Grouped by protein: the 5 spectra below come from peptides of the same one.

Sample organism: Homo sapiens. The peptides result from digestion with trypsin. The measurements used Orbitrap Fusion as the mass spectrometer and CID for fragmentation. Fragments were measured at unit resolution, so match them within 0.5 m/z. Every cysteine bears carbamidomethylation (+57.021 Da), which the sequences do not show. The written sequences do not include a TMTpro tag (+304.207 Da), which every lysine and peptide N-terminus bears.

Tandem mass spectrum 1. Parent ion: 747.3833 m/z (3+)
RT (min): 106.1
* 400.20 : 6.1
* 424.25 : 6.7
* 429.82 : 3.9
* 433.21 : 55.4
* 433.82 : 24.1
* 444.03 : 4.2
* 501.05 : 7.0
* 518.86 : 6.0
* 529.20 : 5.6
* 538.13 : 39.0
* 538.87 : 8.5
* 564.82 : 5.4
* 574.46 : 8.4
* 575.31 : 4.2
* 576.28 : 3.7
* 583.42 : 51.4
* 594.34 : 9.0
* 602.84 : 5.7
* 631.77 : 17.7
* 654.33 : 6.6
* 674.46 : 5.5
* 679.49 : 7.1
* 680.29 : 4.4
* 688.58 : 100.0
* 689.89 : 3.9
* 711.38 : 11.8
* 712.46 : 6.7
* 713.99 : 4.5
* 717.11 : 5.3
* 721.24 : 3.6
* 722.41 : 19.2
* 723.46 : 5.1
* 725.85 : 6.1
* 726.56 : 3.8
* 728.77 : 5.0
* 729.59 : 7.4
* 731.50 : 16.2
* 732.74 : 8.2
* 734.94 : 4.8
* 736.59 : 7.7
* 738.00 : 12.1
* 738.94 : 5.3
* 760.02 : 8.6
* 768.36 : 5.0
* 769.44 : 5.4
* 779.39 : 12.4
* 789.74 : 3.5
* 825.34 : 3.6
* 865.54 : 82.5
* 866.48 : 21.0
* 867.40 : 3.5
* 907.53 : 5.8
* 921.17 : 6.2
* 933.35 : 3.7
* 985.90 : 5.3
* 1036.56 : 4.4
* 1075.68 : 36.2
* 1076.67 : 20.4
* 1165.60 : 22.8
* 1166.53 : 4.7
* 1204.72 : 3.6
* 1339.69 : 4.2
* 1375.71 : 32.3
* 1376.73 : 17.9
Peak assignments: y3 400.20; y6 711.38; y8 865.54; y8++ 433.21; y10 1075.68; y10++ 538.13; y11 1204.72; y11++ 602.84; y13++ 731.50; y14++ 760.02; b3 594.34; b4 722.41; b5 779.39; b7 1036.56; b8 1165.60; b8++ 583.42; b9++ 631.77; b10 1375.71; b10++ 688.58; b15++ 921.17; y6 isotope 712.46; b4 isotope 723.46; y8 isotope 866.48; y10 isotope 1076.67; b8 isotope 1166.53; b10 isotope 1376.73
Putative peptide: DSSQGPCEPLPGPLTQPR
How sure: 0.99
Alternatives: none close

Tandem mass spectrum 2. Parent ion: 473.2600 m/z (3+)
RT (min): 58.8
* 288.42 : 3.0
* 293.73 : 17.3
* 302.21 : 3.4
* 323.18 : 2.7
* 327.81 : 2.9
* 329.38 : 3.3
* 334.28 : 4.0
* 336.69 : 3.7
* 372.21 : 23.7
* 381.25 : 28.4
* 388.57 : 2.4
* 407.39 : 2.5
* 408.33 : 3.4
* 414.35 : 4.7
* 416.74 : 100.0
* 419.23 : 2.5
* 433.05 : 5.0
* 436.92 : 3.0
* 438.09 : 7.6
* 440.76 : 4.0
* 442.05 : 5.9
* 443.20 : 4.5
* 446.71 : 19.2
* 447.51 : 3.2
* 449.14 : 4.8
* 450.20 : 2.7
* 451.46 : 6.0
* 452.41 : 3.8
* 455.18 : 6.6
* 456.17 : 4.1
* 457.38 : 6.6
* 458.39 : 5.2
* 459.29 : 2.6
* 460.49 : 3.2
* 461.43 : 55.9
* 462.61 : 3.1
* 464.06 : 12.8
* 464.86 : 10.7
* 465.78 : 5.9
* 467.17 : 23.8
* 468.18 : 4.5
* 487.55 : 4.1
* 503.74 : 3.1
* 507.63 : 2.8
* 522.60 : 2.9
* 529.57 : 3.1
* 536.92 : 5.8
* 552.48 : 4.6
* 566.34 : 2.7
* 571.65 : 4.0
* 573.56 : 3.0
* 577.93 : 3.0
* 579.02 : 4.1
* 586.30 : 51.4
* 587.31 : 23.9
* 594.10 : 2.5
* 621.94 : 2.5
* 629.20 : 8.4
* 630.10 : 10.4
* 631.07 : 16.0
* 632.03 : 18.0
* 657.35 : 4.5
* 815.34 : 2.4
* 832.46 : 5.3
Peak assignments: y5 586.30; y5++ 293.73; y6 657.35; b1 419.23; b5++ 381.25; b6 832.46; b6++ 416.74; y3-H2O or b5-H2O++ 372.21; y5 isotope 587.31
Putative peptide: NPSSAAPVQSR
How sure: 0.98
Alternatives: none close

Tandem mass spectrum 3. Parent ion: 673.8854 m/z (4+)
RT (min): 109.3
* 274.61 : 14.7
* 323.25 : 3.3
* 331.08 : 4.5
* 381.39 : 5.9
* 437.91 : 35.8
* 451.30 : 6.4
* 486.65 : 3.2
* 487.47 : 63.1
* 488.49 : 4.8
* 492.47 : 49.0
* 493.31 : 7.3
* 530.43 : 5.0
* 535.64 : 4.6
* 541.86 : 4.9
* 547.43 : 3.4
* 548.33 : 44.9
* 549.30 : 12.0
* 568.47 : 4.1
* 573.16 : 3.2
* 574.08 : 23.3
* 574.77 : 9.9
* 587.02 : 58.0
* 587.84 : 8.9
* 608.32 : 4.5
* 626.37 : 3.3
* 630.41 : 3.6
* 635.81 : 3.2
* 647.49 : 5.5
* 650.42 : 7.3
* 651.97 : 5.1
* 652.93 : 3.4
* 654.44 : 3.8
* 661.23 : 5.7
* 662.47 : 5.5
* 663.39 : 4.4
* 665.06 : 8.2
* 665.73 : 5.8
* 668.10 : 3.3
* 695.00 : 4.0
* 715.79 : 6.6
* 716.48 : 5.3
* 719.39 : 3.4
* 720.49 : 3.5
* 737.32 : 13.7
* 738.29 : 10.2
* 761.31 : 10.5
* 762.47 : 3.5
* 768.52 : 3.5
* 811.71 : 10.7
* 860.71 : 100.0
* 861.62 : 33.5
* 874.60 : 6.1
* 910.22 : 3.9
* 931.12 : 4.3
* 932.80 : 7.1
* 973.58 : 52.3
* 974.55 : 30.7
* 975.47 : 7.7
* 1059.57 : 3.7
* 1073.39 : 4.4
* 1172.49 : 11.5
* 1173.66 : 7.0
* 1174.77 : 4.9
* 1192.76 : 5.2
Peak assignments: y1 451.30; y2 548.33; y2++ 274.61; y6++ 492.47; y13++ 860.71; y14++ 910.22; b4 761.31; b5 874.60; b5++ 437.91; b6 973.58; b6++ 487.47; b12++ or y12++ 811.71; y2 isotope 549.30; b4 isotope 762.47; b6 isotope 974.55
Putative peptide: AQQELVPPQQQASPPQLPK
How sure: 0.99
Alternatives: none close

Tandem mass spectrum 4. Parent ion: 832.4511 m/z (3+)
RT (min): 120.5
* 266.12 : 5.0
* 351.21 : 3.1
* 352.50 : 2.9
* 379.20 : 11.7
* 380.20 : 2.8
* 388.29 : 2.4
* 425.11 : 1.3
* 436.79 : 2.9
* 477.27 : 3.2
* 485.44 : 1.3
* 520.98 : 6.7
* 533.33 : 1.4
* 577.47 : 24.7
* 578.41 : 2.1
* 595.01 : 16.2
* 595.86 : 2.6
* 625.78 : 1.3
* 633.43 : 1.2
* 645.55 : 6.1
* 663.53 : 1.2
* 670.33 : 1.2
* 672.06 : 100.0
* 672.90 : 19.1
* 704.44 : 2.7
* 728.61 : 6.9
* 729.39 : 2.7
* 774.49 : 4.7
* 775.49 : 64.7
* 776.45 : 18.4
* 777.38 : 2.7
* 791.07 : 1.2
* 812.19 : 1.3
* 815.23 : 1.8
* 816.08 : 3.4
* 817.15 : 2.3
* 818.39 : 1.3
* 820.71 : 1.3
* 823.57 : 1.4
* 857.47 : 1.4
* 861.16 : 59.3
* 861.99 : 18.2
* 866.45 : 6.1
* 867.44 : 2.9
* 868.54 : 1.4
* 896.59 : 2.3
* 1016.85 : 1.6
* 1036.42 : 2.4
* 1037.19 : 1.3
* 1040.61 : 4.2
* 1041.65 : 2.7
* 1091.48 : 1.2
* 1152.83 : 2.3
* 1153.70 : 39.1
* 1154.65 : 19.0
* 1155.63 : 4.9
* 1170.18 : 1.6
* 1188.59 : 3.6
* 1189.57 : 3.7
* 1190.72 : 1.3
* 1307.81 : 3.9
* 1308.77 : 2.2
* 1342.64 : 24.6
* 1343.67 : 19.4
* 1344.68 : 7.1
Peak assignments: y5 670.33; y7 866.45; y11 1188.59; y11++ 595.01; y13 1342.64; y13++ 672.06; y14++ 728.61; y17++ 861.16; y18++ 896.59; b3 633.43; b4 704.44; b5 775.49; b8 1040.61; b9 1153.70; b9++ 577.47; b11 1307.81; b11-H2O++ 645.55; a2 477.27; b5 isotope 776.45; y7 isotope 867.44; b8 isotope 1041.65; b9 isotope 1154.65; b11 isotope 1308.77; y13 isotope 1343.67
Putative peptide: TVQAAPPALPGPPGAPVNMYSR
How sure: 0.99
Alternatives: none close

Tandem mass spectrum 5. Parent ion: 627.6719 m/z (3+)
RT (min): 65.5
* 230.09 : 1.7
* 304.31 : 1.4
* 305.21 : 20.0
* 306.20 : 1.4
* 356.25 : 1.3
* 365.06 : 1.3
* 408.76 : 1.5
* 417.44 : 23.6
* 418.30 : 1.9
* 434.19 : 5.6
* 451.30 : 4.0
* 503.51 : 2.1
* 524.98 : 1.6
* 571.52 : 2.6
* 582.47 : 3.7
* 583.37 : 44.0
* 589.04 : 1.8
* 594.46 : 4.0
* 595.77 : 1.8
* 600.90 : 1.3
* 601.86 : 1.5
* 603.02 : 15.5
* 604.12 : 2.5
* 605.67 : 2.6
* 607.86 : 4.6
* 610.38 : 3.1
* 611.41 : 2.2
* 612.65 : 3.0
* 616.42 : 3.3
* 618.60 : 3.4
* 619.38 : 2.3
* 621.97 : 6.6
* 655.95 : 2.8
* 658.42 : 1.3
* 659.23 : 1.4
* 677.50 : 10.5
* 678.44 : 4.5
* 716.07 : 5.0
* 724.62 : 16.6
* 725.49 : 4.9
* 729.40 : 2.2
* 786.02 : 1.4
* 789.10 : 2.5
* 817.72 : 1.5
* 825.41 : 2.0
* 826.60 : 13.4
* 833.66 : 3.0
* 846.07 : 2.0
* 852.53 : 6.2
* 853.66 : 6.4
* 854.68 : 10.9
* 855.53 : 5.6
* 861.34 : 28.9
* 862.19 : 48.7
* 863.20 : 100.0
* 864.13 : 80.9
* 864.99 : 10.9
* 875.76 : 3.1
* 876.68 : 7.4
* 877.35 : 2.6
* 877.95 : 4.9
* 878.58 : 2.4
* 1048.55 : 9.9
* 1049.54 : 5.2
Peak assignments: y1 451.30; y3 677.50; y4 833.66; y4++ 417.44; y6++ 503.51; y8++ 612.65; y9++ 655.95; y10++ 724.62; b1 434.19; b2 571.52; b4 729.40; b5 876.68; b7 1048.55; b8++ 603.02; y3 isotope 678.44; b7 isotope 1049.54
Putative peptide: EHSAFGDRPEK
How sure: 0.99
Alternatives: none close

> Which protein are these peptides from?
Protein transport protein Sec16A (SEC16A, O15027).